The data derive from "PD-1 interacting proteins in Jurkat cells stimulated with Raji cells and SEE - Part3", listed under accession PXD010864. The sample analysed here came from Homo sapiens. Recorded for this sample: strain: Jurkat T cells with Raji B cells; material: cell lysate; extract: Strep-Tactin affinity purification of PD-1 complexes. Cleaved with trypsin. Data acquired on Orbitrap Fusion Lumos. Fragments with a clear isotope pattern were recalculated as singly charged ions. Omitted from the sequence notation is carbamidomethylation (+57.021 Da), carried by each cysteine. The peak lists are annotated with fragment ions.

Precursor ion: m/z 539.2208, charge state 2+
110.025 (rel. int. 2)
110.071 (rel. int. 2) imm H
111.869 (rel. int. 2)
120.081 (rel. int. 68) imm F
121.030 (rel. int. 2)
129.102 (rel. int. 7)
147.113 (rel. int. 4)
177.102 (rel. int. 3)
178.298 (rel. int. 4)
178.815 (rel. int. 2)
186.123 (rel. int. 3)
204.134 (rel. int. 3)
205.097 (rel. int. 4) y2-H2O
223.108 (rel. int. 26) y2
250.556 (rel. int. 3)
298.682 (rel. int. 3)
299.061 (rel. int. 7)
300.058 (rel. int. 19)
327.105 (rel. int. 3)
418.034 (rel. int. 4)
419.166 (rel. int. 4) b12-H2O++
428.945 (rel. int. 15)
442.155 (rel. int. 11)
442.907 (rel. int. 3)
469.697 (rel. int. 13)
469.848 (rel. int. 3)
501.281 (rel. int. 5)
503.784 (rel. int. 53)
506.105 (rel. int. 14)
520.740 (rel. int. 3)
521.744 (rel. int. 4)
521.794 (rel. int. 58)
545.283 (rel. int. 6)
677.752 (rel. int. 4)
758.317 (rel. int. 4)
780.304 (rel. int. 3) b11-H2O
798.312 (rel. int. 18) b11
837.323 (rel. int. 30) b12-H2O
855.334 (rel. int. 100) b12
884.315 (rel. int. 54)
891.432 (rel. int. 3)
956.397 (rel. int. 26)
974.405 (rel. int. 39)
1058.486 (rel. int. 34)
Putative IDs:
1. GGSGGSHGGGSGFG (60%)